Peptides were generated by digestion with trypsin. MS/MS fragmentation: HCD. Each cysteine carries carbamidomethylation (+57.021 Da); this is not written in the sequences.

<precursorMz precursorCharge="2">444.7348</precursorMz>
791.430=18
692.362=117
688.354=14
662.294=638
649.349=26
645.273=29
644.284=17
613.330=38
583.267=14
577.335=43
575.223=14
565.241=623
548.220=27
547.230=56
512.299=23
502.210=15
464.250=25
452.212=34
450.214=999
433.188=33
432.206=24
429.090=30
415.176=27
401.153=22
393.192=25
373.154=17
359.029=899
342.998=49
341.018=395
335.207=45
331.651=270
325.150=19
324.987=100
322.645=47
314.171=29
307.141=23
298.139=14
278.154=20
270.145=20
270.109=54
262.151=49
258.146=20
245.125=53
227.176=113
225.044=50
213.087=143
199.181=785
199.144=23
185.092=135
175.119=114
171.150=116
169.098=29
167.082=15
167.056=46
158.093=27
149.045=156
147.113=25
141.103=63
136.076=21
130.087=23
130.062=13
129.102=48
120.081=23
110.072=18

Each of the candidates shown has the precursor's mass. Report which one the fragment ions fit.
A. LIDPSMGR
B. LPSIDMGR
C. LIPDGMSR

C, i.e. LIPDGMSR.

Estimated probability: 99%
Fragment annotation: 158.093: y1-17, 175.119: y1, 185.092: PD-28 internal, 199.181: a2, 213.087: PD internal, 227.176: b2, 245.125: y2-17, 262.151: y2, 270.109: PDG internal, 322.645: y6-18^2+, 331.651: y6^2+, 393.192: y3, 432.206: y4-18, 433.188: y4-17, 450.214: y4, 547.230: y5-18, 548.220: y5-17, 565.241: y5, 644.284: y6-18, 645.273: y6-17, 662.294: y6